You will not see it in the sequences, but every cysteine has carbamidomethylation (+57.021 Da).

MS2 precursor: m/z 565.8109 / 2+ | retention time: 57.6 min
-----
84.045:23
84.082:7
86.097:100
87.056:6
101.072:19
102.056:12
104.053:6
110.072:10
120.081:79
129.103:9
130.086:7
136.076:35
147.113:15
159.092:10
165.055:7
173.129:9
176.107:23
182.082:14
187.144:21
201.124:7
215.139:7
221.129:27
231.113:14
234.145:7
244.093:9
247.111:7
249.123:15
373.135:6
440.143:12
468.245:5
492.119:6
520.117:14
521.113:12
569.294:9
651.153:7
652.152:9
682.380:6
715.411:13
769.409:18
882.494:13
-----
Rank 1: FTISLTSFSK
Certainty: 0.99
Elemental formula: C53H83N11O16
Matched intensity: 59%
Bond coverage: 7 of 9
Observed mass: 1129.607 Da
Fragment matches: 147.11 y1; 234.15 y2; 468.25 y4; 569.29 y5; 682.38 y6; 769.41 y7; 882.49 y8; 249.12 b2; 129.10 y1-H2O; 130.09 y1-NH3; 231.11 b2-H2O; 221.13 a2; 173.13 int. IS-CO; 187.14 int. TI-CO; 201.12 int. IS; 215.14 int. TI; 84.08 imm K-NH3; 86.10 imm L/I; 120.08 imm F

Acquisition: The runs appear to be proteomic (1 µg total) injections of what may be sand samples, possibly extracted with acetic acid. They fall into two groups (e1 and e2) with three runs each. For digestion, trypsin was used. The experiment used HCD for fragmentation.